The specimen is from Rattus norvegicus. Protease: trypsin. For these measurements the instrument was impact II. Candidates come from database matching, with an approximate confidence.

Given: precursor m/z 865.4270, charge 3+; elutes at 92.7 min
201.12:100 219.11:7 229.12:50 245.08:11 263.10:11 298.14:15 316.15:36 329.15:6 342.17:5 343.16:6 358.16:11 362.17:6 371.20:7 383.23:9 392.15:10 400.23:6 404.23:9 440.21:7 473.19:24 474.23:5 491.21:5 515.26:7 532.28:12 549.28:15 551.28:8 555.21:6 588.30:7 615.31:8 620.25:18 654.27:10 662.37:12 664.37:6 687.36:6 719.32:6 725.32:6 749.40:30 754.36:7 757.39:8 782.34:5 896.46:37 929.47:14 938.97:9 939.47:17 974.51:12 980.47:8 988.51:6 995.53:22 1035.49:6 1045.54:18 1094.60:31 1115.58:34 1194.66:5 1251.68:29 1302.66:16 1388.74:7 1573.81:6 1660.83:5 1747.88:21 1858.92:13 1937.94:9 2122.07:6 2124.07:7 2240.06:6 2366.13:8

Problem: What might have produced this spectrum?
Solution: DIEDFVQSSGEHGVVVFSLGSMVR (90%)

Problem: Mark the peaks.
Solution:
- a2, 201.12
- b2, 229.12
- internal ED, 245.08
- internal DF, 263.10
- b3, 358.16
- internal DFV, 362.17
- internal EDF, 392.15
- b4, 473.19
- internal EDFV, 491.21
- y5, 549.28
- b5, 620.25
- y6, 662.37
- b6, 719.32
- y7, 749.40
- y8, 896.46
- y18-H2O 2+, 929.47
- y9, 995.53
- y10, 1094.60
- y15, 1573.81
- y16, 1660.83
- y17, 1747.88
- y18-NH3, 1858.92
- y20, 2122.07
- y22, 2366.13

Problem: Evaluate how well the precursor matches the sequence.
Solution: That is an error of +4.2 ppm, since the calculated m/z is 865.4234.

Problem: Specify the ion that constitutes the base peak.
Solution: mz=201.12; ion=a2; description=the first 2 residues (DI), charge 1+, minus CO

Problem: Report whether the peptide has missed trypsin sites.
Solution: No missed cleavages.

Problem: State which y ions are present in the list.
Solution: y5, y6, y7, y8, y9, y10, y15, y16, y17, y20 and y22.